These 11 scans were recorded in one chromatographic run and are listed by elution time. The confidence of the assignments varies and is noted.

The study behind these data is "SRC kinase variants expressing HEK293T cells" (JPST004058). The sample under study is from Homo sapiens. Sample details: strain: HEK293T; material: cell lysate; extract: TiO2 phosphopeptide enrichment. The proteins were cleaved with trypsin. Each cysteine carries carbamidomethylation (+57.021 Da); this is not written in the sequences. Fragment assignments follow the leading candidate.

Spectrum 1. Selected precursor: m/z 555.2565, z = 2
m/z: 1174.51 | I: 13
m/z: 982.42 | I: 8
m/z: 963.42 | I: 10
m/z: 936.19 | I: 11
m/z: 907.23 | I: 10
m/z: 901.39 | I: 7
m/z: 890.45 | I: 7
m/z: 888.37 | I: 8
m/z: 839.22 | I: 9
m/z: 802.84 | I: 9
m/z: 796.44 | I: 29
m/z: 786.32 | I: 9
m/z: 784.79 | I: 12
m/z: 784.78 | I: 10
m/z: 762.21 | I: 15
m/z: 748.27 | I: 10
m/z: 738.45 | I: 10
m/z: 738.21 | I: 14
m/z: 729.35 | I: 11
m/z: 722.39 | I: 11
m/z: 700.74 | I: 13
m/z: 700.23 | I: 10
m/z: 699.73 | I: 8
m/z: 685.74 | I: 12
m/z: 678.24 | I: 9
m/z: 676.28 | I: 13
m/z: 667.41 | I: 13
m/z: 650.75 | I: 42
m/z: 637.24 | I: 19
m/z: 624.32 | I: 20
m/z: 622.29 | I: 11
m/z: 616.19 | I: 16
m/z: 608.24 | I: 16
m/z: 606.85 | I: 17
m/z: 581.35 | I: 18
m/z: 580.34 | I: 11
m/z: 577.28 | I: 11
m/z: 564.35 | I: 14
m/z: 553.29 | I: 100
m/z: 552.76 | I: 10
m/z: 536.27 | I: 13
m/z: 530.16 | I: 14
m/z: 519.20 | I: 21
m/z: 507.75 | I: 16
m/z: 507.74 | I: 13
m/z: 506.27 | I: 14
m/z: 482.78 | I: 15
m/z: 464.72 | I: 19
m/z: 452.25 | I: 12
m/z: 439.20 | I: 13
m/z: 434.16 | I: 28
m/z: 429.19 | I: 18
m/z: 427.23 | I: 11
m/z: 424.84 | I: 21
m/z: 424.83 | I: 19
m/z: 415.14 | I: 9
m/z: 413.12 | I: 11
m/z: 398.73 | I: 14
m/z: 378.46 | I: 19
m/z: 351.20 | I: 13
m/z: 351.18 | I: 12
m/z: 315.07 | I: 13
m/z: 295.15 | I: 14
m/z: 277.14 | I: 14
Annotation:
351.20 y3 +FGK
452.25 y4 +T
580.34 y5 +K
315.07 b2 +AY(+79.97)
530.16 b5 +GAS
888.37 b8-18
506.27 p-98(2+)
Best candidate: AY(+79.97)GASKTFGK (confidence 90%)
Modifications: phosphorylation on Y2 | Chemical formula: C47H73N12O17P | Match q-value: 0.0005 | Protein match: Replication protein A 70 kDa DNA-binding subunit (RPA1, P27694) | Residues: 158-167 | Measured neutral mass: 1108.498 Da

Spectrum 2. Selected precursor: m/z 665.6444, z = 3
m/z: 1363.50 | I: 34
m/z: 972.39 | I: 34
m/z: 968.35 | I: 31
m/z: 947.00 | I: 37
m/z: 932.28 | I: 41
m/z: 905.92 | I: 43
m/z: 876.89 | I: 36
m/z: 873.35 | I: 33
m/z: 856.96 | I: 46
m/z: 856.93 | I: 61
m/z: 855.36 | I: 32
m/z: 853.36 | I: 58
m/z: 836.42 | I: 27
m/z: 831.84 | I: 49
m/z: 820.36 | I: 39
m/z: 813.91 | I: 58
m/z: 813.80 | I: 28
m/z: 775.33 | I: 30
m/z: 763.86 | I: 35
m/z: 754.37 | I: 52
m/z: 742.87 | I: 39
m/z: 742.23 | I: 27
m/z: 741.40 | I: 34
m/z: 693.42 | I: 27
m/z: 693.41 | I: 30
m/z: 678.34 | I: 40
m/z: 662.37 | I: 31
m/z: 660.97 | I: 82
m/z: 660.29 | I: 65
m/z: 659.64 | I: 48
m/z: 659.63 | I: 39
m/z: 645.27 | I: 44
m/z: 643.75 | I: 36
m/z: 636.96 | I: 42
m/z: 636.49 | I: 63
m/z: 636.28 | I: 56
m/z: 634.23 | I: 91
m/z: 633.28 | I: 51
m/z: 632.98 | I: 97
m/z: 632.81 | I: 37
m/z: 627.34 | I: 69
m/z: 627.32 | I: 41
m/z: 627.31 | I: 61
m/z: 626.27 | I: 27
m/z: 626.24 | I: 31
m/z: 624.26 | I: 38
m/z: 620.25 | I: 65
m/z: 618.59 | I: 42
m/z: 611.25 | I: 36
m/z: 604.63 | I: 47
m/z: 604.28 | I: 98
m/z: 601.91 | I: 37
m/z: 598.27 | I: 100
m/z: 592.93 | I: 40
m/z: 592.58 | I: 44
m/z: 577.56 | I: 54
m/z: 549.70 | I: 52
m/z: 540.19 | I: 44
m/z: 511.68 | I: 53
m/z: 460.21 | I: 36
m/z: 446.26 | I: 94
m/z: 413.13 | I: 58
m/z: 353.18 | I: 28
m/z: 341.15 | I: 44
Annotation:
693.42 y6
446.26 y8(2+) +PT
627.34 y11(2+) +PQH
754.37 y13(2+) +SS(+79.97)
905.92 y16(2+) +SSE
604.28 y16(3+)
742.23 b7
856.93 y16-98(2+)
341.15 b4-18
775.33 b15-18(2+)
853.36 b16-18(2+)
632.98 p-98(3+)
659.64 p-18(3+)
Best candidate: SPSSESS(+79.97)PQHPTPPARPR (confidence 55%) or SPSSES(+79.97)SPQHPTPPARPR (confidence 20%) or SPSS(+79.97)ESSPQHPTPPARPR (confidence 5%)
Protein match: Dual specificity mitogen-activated protein kinase kinase 7 (MAP2K7, O14733) | Residues: 55-72 | Measured neutral mass: 1993.911 Da

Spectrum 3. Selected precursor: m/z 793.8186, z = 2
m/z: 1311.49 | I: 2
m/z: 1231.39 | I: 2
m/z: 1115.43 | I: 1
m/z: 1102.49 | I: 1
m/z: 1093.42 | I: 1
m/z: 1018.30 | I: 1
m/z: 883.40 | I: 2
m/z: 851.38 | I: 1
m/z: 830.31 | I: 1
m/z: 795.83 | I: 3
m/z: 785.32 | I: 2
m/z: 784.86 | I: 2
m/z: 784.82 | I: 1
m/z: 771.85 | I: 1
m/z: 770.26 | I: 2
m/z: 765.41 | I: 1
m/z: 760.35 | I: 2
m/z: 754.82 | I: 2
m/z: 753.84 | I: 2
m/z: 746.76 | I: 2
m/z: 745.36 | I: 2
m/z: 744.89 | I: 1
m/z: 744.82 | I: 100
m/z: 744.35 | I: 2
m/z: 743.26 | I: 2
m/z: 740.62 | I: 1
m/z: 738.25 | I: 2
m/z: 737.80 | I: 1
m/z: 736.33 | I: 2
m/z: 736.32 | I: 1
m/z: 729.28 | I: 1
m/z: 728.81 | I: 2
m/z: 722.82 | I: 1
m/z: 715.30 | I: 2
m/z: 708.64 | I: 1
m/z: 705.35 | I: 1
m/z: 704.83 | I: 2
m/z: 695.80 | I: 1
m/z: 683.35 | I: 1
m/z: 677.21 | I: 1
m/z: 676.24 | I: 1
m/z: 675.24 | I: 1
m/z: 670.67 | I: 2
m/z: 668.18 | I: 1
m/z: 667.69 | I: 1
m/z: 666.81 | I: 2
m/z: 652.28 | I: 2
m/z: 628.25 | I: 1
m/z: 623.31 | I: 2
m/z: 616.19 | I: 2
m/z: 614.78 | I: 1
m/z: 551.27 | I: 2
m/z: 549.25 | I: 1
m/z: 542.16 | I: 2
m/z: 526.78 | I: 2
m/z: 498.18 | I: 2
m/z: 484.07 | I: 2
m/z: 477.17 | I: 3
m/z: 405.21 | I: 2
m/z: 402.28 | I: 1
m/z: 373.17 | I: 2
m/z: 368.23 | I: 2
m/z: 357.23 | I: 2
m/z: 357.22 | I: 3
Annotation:
1311.49 b11
652.28 y11-98(2+)
368.23 b4-98
1093.42 b9-18
744.82 p-98(2+)
784.82 p-18(2+)
785.32 p-17(2+)
373.17 int TAAE
Best candidate: KGS(+79.97)ITEY(+79.97)TAAEEK (confidence 35%) or KGSIT(+79.97)EY(+79.97)TAAEEK (confidence 25%) or KGSITEY(+79.97)T(+79.97)AAEEK (confidence 15%) or KGS(+79.97)IT(+79.97)EYTAAEEK (confidence 5%)
Measured neutral mass: 1585.623 Da

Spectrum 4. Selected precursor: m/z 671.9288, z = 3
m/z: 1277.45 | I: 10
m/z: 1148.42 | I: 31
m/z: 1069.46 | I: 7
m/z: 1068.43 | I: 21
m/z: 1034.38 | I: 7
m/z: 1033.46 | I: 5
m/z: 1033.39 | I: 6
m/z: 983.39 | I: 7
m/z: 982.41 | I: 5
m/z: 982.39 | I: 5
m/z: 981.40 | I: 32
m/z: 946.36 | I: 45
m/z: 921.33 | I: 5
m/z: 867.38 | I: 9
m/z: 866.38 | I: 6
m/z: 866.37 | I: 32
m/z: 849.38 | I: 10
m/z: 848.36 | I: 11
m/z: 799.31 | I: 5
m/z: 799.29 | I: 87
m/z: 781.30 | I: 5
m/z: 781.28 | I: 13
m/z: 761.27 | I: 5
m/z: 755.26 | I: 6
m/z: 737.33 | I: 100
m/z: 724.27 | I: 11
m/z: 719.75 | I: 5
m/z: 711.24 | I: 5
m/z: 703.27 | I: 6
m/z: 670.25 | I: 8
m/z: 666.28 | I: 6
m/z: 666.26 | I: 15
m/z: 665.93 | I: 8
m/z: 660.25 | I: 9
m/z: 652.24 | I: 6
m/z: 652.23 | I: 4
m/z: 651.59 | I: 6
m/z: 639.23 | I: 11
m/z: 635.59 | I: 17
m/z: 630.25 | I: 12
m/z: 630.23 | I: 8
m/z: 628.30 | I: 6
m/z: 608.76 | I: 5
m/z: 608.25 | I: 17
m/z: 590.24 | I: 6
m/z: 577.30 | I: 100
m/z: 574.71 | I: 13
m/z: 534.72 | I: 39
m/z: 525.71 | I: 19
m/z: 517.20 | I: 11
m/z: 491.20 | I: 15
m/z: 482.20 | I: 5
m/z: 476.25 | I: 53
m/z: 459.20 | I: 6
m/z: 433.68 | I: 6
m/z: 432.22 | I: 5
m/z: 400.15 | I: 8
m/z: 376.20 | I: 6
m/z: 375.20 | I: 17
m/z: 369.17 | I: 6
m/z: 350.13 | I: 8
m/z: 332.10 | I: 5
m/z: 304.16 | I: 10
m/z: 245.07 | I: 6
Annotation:
304.16 y2 +ER
375.20 y3 +A
476.25 y4 +T
577.30 y5 +T
737.33 y6 +C
369.17 y6(2+)
866.37 y7 +E
433.68 y7(2+)
981.40 y8 +D
491.20 y8(2+)
1068.43 y9 +S
534.72 y9(2+)
608.25 y10(2+) +F
670.25 b6
799.29 b7 +E
400.15 b7(2+)
946.36 b8 +F
1033.39 b9 +S
517.20 b9(2+)
1148.42 b10 +D
574.71 b10(2+)
1277.45 b11 +E
639.23 b11(2+)
848.36 y7-18
482.20 y8-18(2+)
525.71 y9-18(2+)
652.23 b6-18
781.28 b7-18
590.24 b11-98(2+)
630.23 b11-18(2+)
665.93 p-18(3+)
666.26 p-17(3+)
350.13 int FSD
Best candidate: KS(+79.97)SADTEFSDECTTAER (confidence 50%) or KSS(+79.97)ADTEFSDECTTAER (confidence 45%)
Protein match: 3'-5' RNA helicase YTHDC2 (YTHDC2, Q9H6S0) | Residues: 1200-1216 | Measured neutral mass: 2012.765 Da

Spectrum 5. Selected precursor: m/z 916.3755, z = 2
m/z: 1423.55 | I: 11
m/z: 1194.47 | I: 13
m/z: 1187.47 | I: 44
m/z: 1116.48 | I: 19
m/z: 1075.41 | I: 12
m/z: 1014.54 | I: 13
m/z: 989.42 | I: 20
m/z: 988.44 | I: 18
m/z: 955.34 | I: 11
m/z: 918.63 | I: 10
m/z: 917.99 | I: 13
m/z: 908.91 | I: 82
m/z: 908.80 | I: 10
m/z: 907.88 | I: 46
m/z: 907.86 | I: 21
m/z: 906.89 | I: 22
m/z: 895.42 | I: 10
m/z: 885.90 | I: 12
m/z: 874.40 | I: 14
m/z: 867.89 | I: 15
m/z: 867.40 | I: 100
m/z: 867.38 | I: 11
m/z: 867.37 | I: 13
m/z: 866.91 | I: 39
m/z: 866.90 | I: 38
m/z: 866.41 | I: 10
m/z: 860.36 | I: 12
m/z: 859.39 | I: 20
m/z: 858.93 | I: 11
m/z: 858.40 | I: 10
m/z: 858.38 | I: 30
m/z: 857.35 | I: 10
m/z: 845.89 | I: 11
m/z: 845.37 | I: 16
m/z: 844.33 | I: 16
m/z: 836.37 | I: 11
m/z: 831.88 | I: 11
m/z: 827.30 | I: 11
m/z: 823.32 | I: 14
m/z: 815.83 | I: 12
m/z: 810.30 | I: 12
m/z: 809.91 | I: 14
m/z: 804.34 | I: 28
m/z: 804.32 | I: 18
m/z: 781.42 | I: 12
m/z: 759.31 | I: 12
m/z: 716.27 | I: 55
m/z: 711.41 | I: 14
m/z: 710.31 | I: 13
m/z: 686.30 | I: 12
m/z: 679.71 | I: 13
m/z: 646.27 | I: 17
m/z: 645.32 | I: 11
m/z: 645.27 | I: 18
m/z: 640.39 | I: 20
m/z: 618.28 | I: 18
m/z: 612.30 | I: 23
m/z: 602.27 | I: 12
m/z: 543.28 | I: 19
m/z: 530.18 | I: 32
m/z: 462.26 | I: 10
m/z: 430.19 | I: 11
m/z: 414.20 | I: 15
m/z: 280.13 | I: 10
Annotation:
530.18 y4
716.27 y5 +W
844.33 y6 +Q
1187.47 y9 +SQQ
823.32 y13(2+)
645.27 b6
860.36 b8 +SQ
988.44 b9 +Q
1116.48 b10 +Q
618.28 y5-98
827.30 y6-17
874.40 y7-98
955.34 y7-17
867.38 p-98(2+)
907.86 p-17(2+)
867.89 p-98(2+) iso1
Best candidate: VSEEAESQQQWDTS(+79.97)K (confidence 70%) or VSEEAESQQQWDT(+79.97)SK (confidence 20%)
Protein match: Spectrin beta chain, non-erythrocytic 1 (SPTBN1, Q01082) | Residues: 2109-2123 | Measured neutral mass: 1830.736 Da

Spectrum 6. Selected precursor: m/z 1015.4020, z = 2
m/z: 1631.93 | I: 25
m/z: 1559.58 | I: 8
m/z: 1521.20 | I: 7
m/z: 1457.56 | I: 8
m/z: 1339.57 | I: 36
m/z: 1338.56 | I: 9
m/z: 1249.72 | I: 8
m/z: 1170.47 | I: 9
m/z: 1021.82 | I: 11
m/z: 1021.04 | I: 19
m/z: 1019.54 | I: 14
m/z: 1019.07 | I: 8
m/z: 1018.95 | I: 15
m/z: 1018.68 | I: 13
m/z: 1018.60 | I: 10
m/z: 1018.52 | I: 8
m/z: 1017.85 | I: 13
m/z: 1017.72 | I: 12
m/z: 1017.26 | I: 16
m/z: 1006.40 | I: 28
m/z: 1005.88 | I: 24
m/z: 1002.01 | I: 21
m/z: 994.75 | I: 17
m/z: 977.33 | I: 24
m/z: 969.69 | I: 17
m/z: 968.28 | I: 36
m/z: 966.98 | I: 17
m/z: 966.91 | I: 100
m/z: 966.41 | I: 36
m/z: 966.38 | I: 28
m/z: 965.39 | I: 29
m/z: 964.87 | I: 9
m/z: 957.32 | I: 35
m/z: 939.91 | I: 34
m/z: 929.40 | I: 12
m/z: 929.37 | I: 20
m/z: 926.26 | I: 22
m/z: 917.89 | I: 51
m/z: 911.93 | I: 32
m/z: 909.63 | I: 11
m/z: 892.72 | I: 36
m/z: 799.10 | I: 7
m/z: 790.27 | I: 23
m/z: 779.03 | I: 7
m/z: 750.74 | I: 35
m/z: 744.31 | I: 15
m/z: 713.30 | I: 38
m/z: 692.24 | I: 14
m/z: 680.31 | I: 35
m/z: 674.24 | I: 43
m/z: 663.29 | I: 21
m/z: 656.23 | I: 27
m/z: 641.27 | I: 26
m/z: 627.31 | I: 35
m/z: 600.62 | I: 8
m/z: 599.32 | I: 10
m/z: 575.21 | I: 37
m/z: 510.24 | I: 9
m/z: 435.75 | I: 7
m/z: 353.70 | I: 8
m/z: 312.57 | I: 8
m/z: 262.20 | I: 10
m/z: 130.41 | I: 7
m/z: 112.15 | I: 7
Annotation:
641.27 y5
1338.56 y12
713.30 y13(2+) +S
692.24 b6
674.24 b6-18
966.41 p-98(2+)
1006.40 p-18(2+)
Best candidate: MPCESSPPESADTPTS(+79.97)TR (confidence 30%) or MPCESSPPESADTPTST(+79.97)R (confidence 15%) or MPCESSPPESADT(+79.97)PTSTR (confidence 5%) or MPCESSPPESADTPT(+79.97)STR (confidence 5%)
Measured neutral mass: 2028.789 Da

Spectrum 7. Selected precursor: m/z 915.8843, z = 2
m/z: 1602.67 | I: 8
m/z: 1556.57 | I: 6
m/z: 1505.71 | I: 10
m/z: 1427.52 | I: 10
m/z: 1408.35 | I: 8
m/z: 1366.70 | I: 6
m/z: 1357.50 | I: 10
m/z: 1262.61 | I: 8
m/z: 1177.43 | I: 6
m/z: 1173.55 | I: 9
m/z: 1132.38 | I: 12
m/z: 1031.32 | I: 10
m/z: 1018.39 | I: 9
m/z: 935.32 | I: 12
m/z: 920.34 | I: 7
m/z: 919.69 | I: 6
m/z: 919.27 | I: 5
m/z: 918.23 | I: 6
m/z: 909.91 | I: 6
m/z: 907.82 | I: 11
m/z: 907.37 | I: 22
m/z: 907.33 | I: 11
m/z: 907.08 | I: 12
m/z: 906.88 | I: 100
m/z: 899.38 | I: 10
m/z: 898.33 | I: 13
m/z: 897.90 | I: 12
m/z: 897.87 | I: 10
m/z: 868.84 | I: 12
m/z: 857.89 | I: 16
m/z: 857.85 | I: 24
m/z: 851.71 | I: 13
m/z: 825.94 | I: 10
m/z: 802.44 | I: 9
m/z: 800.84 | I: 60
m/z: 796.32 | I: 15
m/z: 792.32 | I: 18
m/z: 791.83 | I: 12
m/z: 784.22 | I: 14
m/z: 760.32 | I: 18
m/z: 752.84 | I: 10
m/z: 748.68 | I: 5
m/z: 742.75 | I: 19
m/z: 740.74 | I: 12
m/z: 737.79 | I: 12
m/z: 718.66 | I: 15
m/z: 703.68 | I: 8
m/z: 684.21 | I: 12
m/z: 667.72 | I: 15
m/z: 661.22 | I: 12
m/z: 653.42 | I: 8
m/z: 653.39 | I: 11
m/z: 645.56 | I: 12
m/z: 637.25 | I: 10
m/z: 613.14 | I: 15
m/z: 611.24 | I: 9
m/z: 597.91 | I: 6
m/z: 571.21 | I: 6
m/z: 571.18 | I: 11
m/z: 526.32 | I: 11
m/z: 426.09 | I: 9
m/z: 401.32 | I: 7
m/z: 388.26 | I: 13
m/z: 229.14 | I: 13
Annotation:
388.26 y3 +LQK
1173.55 y9
800.84 y12(2+) +PY(+79.97)S
571.18 b4
1031.32 b8
1556.57 b12
791.83 y12-18(2+)
792.32 y12-17(2+)
906.88 p-18(2+)
907.37 p-17(2+)
Best candidate: ETPY(+79.97)SEEDFQHLQK (confidence 90%)
Modifications: phosphorylation on Y4 | Chemical formula: C77H112N19O31P | Protein match: Protein MIS12 homolog (MIS12, Q9H081) | Residues: 106-119 | Measured neutral mass: 1829.754 Da

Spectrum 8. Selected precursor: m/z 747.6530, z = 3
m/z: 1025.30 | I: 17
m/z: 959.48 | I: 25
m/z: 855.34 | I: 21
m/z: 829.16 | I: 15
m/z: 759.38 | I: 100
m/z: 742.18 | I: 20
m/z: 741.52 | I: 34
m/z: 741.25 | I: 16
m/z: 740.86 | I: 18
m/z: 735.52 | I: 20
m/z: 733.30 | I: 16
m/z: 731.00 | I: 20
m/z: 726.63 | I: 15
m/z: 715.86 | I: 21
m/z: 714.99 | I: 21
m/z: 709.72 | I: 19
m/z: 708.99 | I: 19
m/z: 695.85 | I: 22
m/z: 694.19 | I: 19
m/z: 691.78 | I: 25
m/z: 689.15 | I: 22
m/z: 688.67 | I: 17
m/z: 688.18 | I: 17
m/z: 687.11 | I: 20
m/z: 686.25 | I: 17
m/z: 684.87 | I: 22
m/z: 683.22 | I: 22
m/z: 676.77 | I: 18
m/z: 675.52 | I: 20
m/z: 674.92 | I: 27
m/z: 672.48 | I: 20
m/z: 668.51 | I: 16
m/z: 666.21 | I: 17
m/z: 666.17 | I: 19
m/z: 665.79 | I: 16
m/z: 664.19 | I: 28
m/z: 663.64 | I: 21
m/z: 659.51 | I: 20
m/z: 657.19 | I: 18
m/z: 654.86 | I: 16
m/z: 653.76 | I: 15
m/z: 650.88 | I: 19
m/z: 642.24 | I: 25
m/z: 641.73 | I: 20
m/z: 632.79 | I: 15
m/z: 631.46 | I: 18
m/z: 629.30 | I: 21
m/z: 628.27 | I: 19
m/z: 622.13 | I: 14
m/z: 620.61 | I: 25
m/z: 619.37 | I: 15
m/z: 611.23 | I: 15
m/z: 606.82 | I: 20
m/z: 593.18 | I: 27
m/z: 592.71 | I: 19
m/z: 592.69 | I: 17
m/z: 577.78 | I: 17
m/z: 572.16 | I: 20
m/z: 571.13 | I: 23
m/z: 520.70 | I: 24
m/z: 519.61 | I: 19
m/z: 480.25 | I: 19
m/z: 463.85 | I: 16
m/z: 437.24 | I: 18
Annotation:
759.38 y7
959.48 y9 +SL
480.25 y9(2+)
642.24 b7
641.73 b13(2+)
632.79 y12-18(2+)
714.99 p-98(3+)
Best candidate: SSGGSEHSTEGS(+79.97)VSLGDGQLNR (confidence 15%) or SSGGSEHS(+79.97)TEGSVSLGDGQLNR (confidence 10%) or S(+79.97)SGGSEHSTEGSVSLGDGQLNR (confidence 10%) or SSGGS(+79.97)EHSTEGSVSLGDGQLNR (confidence 10%)
Measured neutral mass: 2239.937 Da

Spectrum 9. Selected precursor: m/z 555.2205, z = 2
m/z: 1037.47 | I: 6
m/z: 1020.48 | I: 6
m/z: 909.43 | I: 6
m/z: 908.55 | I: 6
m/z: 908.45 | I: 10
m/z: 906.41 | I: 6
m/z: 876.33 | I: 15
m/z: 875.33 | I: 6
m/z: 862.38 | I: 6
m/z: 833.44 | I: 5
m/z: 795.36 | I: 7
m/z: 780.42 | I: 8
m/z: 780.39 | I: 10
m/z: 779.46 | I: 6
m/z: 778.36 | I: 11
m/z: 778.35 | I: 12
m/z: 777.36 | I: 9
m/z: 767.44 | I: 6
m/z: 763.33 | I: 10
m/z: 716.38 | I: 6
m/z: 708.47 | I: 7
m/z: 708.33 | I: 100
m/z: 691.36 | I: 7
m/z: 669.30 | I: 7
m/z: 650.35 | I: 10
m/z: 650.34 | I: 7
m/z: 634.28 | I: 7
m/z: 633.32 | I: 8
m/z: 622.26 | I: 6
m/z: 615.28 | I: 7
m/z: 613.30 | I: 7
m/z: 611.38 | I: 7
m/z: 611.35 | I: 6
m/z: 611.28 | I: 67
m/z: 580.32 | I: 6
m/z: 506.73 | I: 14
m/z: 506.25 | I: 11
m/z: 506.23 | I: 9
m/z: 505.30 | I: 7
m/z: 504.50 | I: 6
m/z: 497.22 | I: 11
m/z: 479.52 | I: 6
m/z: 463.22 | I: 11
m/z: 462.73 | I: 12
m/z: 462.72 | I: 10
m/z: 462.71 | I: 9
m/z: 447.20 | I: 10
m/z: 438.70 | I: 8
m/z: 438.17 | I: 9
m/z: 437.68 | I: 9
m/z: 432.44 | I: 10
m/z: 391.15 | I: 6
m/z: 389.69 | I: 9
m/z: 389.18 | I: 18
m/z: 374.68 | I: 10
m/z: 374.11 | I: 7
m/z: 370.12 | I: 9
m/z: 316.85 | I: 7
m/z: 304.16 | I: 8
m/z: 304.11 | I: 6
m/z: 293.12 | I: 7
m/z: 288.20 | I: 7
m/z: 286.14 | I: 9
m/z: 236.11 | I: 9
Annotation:
304.16 y2 +ER
611.28 y5 +GSY
708.33 y6 +P
875.33 y7 +S(+79.97)
438.17 y7(2+)
777.36 y7-98
389.18 y7-98(2+)
462.72 y8-98(2+)
374.11 a3
506.23 p-98(2+)
463.22 y8-98(2+) iso1
Best candidate: SFS(+79.97)PGSYER (confidence 95%)
Modifications: phosphorylation on S3 | Chemical formula: C45H65N12O19P | Protein match: Neurofibromin (NF1, P21359) | Residues: 2186-2194 | Measured neutral mass: 1108.426 Da

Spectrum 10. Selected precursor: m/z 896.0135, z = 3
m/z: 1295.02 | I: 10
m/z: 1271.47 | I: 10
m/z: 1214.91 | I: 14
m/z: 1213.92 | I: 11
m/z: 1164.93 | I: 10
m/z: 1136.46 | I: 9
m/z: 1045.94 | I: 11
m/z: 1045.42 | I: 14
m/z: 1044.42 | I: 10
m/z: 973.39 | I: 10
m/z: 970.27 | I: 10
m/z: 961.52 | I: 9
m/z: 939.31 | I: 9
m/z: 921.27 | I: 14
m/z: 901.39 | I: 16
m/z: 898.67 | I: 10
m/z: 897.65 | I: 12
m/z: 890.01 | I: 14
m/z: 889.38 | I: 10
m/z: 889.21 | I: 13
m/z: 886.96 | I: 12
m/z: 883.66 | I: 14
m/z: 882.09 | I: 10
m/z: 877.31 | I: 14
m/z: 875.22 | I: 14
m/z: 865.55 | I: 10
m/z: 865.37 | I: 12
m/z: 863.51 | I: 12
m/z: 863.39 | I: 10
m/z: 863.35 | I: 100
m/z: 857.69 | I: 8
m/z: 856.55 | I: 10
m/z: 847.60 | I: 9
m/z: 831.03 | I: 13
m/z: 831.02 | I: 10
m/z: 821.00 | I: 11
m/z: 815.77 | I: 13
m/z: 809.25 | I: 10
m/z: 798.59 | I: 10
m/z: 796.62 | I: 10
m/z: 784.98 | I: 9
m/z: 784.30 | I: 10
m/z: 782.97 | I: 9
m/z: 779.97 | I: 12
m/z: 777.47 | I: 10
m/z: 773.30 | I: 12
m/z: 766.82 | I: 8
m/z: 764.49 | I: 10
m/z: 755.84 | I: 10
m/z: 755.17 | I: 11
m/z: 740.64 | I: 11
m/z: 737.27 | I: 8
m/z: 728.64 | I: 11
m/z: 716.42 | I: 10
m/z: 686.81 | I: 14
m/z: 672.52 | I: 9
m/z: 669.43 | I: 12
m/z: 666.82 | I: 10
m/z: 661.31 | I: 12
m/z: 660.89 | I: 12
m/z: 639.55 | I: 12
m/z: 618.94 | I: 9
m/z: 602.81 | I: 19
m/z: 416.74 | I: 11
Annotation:
416.74 y7(2+)
961.52 y8 +E
602.81 y10(2+) +NE
1044.42 y16(2+)
1213.92 b20(2+)
1164.93 b20-98(2+)
863.35 p-98(3+)
890.01 p-18(3+)
Best candidate: (-17.03)-QNGSNDS(+79.97)DRY(+79.97)SDNEEDSKIELK (confidence 25%) or (-17.03)-QNGSNDSDRY(+79.97)S(+79.97)DNEEDSKIELK (confidence 20%) or (-17.03)-QNGSNDS(+79.97)DRYS(+79.97)DNEEDSKIELK (confidence 10%)
Measured neutral mass: 2685.019 Da

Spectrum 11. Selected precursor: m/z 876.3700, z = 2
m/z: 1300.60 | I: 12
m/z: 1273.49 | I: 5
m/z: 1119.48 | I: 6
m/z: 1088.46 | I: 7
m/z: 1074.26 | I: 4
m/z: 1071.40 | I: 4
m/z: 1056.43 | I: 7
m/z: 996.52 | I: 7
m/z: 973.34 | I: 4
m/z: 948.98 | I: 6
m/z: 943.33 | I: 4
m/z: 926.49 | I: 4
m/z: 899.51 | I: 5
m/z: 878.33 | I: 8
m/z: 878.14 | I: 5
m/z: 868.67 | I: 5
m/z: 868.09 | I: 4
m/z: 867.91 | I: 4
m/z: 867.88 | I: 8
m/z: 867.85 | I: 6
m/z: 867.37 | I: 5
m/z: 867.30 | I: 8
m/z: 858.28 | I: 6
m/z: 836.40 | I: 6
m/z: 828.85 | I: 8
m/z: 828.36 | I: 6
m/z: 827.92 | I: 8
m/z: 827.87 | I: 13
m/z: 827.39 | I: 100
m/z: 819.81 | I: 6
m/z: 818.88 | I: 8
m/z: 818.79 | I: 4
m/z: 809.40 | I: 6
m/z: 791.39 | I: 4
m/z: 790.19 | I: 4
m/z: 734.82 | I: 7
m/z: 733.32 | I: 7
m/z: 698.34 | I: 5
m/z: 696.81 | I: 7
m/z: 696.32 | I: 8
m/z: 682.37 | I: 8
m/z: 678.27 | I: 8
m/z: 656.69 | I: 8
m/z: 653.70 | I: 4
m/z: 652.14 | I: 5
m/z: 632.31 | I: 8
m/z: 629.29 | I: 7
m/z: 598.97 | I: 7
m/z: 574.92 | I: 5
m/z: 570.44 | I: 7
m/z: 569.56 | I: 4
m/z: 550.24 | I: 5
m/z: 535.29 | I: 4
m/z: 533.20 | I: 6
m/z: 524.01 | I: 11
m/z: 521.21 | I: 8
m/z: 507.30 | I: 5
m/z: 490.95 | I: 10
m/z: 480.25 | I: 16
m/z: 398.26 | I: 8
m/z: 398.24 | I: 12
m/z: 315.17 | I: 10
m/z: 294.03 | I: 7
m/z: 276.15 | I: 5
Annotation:
480.25 y4
696.32 y6 +TD
809.40 y7 +L
533.20 b4
943.33 b8
1056.43 b9 +L
315.17 y3-18
791.39 y7-18
827.39 p-98(2+)
867.37 p-18(2+)
867.85 p-17(2+)
Best candidate: RESCGS(+79.97)SVLTDFEGK (confidence 45%) or RESCGSS(+79.97)VLTDFEGK (confidence 40%) or RES(+79.97)CGSSVLTDFEGK (confidence 5%)
Protein match: Zinc finger protein 185 (ZNF185, O15231) | Residues: 463-477 | Measured neutral mass: 1750.725 Da